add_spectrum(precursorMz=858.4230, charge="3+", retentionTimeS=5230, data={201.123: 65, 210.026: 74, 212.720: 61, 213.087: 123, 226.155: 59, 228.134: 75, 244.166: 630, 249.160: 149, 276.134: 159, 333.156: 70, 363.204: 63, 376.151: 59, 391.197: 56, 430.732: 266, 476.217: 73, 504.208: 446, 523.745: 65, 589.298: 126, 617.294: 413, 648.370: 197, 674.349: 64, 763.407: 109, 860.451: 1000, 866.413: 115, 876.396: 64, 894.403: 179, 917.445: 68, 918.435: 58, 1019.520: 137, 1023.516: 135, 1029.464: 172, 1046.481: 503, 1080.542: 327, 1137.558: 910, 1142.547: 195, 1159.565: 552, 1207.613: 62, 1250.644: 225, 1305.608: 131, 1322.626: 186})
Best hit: FQGLDLNEELYLGGYPDYGAIPK with an M+1 precursor
Reliability: 0.90
Modifications: none | Matched intensity: 85% | Taxon: Homo sapiens | Precursor neutral mass: 2572.247 Da (M+1 peak)
Annotated peaks:
- 860.451: y8
- 1137.558: y11
- 244.166: y2
- 1159.565: b10
- 1046.481: b9
- 504.208: internal PDYGA
- 617.294: internal PDYGAI
- 1080.542: y10
- 430.732: y8(2+)
- 1250.644: y12
- 648.370: y6
- 1142.547: b10-NH3
- 1322.626: b11
- 1029.464: b9-NH3
- 276.134: b2
- 1023.516: y9
- 1305.608: b11-NH3
- 213.087: internal PD
- 763.407: y7
- 228.134: internal LN
- 333.156: b3
- 917.445: b8
- 674.349: b6
- 376.151: internal YPD
- 226.155: y2-H2O
- 391.197: internal YLGG

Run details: Biological source: Homo sapiens. Sample conditions: material: lung tissue; clinical group: adjacent non-malignant lung tissue; method: nanoLC-MS/MS, Q Exactive Plus, data-dependent, label-free. Protein cleavage by trypsin. The experiment used HCD for fragmentation.